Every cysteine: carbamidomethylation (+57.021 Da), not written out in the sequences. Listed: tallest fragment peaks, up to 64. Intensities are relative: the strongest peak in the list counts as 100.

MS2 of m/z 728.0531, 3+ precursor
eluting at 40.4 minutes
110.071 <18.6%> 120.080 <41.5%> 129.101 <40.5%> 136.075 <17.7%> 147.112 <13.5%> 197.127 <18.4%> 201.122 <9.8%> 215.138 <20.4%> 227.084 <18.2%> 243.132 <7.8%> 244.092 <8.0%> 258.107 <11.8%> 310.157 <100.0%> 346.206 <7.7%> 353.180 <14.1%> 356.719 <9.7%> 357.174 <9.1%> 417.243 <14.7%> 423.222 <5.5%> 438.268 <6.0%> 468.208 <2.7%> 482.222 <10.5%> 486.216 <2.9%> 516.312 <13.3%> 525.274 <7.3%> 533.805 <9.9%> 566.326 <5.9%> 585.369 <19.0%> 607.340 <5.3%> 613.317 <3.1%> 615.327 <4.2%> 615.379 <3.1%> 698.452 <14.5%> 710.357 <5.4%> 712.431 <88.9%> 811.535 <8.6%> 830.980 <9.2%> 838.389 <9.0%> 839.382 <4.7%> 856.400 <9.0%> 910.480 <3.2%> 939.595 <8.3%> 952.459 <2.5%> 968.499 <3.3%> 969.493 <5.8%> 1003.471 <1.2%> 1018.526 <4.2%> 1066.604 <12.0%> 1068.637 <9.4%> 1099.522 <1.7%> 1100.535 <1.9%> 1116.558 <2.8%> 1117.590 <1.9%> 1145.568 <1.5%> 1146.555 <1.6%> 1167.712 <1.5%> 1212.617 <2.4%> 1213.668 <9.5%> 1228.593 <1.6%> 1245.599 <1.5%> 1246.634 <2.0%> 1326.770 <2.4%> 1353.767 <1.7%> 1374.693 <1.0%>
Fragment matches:
147.112: y1 +K
346.206: y3 +AQ
417.243: y4 +A
516.312: y5 +V
615.379: y6 +V
712.431: y7 +P
356.719: y7^2
1066.604: y8 +K(+226.08)
533.805: y8^2
1213.668: y9 +F
607.340: y9^2
243.132: b2 +EL
613.317: b5 +QEL
856.400: b7 +NE
1116.558: b9 +LF
1018.526: b16^2
129.101: y1-H2O
353.180: b3-H2O
482.222: b4-H2O
838.389: b7-H2O
839.382: b7-NH3
952.459: b8-NH3
1099.522: b9-NH3
215.138: a2
197.127: internal PV
244.092: internal NE
258.107: internal QE
357.174: internal ELN
438.268: internal PVVAA
486.216: internal ELNE
566.326: internal PVVAAQ
615.327: internal LFK(+226.08)
120.080: F immonium
1100.535: b9-NH3+i
Peptide call: ELQELNELFK(+226.08)PVVAAQK (90%)
PTMs: biotinylation on K10
Molecular formula: C99H160N24O29S
Calculated monoisotopic mass: 2181.1504 Da
Error: -5.9 ppm
Source protein: Zinc finger CCCH domain-containing protein 15 (ZC3H15, Q8WU90)
Protein positions: 77-93
Neutral mass: 2181.137 Da
Residues whose order the peaks leave open: E1-L2, Q3-L5, N6-E7, A15-Q16

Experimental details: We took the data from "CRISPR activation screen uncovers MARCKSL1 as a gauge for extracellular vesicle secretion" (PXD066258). Material from Homo sapiens was analysed. Digestion protease: trypsin. Fragmentation by HCD.